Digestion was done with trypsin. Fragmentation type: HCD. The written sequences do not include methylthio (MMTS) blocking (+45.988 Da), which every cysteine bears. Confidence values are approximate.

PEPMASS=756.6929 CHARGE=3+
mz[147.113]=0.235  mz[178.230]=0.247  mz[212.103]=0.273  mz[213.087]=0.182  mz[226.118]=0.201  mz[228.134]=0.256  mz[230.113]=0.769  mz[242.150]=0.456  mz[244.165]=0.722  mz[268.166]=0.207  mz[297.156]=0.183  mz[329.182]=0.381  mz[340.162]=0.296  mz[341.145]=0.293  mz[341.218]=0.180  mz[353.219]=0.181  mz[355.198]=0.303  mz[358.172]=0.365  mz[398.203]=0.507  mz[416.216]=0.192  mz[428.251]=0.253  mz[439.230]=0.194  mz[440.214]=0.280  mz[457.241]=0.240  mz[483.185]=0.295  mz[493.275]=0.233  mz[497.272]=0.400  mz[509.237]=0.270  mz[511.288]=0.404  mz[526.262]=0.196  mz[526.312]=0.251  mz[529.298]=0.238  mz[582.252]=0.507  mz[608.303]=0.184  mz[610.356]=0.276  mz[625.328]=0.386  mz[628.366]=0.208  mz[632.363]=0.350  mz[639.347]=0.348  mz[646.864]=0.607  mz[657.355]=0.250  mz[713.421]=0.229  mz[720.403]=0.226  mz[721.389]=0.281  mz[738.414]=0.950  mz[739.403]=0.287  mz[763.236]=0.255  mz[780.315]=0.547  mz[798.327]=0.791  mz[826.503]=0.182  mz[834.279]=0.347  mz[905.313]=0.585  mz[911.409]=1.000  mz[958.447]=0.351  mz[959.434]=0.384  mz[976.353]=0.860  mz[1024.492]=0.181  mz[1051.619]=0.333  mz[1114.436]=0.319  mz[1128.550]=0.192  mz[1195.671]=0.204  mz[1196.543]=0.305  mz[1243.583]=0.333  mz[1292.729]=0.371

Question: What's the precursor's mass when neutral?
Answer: 2267.057 Da, obtained as 3 × (m/z − 1.00728).

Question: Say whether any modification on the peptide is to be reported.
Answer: No reportable modification.

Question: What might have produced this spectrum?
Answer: DPSCGQEAAAPSGPQLQVLEPK
Conf.: 99%

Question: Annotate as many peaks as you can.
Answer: [(147.11, "y1"), (244.17, "y2"), (713.42, "y6"), (826.50, "y7"), (1051.62, "y9"), (526.31, "y9^2"), (1195.67, "y11"), (1292.73, "y12"), (646.86, "y12^2"), (213.09, "b2"), (763.24, "b7"), (834.28, "b8"), (905.31, "b9"), (976.35, "b10"), (355.20, "y3-H2O"), (341.22, "internal-LQV")]

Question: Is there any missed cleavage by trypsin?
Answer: No site was missed.

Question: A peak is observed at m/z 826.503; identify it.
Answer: The identity of the m/z 826.503 peak is y7: the last 7 residues (LQVLEPK), charge 1+.